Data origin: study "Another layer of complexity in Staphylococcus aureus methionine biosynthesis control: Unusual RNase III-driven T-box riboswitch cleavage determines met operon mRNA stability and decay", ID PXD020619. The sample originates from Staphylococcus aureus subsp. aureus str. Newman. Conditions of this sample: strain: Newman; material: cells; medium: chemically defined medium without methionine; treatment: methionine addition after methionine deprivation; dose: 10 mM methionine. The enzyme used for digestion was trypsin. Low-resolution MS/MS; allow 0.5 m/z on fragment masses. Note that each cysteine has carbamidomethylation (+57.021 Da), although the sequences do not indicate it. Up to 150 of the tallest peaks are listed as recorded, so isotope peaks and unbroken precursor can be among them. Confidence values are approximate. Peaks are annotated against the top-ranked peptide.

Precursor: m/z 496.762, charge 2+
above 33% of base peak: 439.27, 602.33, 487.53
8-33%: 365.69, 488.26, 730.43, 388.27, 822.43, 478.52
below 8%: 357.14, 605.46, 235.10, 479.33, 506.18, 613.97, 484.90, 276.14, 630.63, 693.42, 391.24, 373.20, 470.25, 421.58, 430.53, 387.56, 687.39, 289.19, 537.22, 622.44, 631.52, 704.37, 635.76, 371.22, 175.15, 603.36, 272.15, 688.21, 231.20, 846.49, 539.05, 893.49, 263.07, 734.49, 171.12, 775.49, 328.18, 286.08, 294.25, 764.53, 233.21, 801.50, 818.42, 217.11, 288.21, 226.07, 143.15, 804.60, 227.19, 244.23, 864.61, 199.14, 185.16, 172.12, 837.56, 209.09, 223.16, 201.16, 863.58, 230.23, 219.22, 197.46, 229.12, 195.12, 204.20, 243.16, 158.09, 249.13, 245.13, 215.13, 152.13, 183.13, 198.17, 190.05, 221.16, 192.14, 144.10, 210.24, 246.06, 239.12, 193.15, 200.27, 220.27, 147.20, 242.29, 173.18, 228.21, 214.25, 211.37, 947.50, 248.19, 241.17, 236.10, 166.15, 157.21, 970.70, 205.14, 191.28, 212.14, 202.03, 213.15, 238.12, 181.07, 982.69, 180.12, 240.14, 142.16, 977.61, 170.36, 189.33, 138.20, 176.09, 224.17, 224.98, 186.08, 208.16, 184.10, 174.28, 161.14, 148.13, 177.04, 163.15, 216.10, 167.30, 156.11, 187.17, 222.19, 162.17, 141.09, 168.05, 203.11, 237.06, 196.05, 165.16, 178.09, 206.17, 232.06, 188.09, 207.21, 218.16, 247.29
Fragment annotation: 289.19 y(2) +NR, 388.27 y(3) +V, 602.33 y(5) +DV, 730.43 y(6) +K, 365.69 y(6) 2+, 439.27 y(7) 2+ +F, 391.24 b(3) +DFK, 506.18 b(4) +D, 605.46 b(5) +V, 470.25 y(4)-NH3, 373.20 b(3)-H2O, 687.39 b(6)-NH3, 235.10 a(2), 603.36 y(5) isotope
Interpretation: DFKDVVNR
Confidence: 99%
Next best: nothing close
Modified residues: none
Elemental formula: C43H69N13O14
Theoretical neutral mass: 991.5087 Da
Matched intensity: 59%
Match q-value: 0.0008
Organism: Staphylococcus aureus
Observed mass: 991.509 Da
Order not fixed by the main ion series: N7-R8